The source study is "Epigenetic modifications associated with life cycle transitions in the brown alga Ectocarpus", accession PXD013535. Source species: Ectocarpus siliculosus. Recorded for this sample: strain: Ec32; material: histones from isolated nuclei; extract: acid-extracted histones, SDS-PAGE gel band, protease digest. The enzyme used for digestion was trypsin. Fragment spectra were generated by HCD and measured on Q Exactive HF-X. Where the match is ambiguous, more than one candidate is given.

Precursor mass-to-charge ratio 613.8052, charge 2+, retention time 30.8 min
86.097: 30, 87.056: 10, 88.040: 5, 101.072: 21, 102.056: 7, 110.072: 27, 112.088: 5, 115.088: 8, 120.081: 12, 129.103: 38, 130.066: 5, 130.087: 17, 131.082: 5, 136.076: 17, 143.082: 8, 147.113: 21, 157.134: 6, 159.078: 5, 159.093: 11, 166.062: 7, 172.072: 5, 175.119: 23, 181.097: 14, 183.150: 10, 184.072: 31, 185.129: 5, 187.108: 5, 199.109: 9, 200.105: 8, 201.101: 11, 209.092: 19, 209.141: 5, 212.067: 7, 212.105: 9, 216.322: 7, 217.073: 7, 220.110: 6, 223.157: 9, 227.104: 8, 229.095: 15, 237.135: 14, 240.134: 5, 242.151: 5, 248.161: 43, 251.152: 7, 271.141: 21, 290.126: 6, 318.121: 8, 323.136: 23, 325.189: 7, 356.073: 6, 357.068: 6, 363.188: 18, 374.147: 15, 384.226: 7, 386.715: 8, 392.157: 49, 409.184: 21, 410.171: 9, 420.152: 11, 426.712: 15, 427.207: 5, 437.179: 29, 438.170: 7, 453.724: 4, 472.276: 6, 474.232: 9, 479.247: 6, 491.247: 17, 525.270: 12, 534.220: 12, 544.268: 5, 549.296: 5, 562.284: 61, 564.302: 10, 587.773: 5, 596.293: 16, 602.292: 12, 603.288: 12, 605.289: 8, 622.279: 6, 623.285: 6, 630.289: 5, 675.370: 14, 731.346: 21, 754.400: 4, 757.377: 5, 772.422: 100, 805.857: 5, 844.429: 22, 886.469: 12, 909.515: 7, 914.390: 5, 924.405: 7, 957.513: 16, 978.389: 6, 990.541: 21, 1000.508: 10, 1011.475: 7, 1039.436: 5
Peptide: EPNNPIAQDTK (confident, 99%)
Mods: none
Precursor error: +1.6 ppm
Explained intensity: 42%
Cleavages seen: 9 of 10
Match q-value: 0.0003
Protein: inorganic diphosphatase (IPY, D7FKG7)
Organism: Ectocarpus siliculosus
Neutral mass: 1225.596 Da
Residues the ladder does not order: E1-P2
What each peak is:
| m/z | ion |
|---|---|
| 86.097 | imm L/I |
| 87.056 | imm N |
| 88.040 | imm D |
| 101.072 | imm Q |
| 102.056 | a1 |
| 129.103 | y1-H2O |
| 130.087 | y1-NH3 |
| 147.113 | y1 |
| 199.109 | a2 |
| 209.092 | b2-H2O |
| 227.104 | b2 |
| 248.161 | y2 |
| 323.136 | b3-H2O |
| 325.189 | int NPI |
| 363.188 | y3 |
| 386.715 | y7^2+ |
| 437.179 | b4-H2O |
| 491.247 | y4 |
| 525.270 | int PIAQD |
| 544.268 | y5-H2O |
| 562.284 | y5 |
| 605.289 | prec-NH3^2+ |
| 675.370 | y6 |
| 772.422 | y7 |
| 886.469 | y8 |
| 1000.508 | y9 |
Likely also present: AAQLLQEQNGR (2+), giving b2 143.082, y1 175.119, b3 271.141, b4 384.226, y5 603.288, y6 731.346, y7 844.429, y8 957.513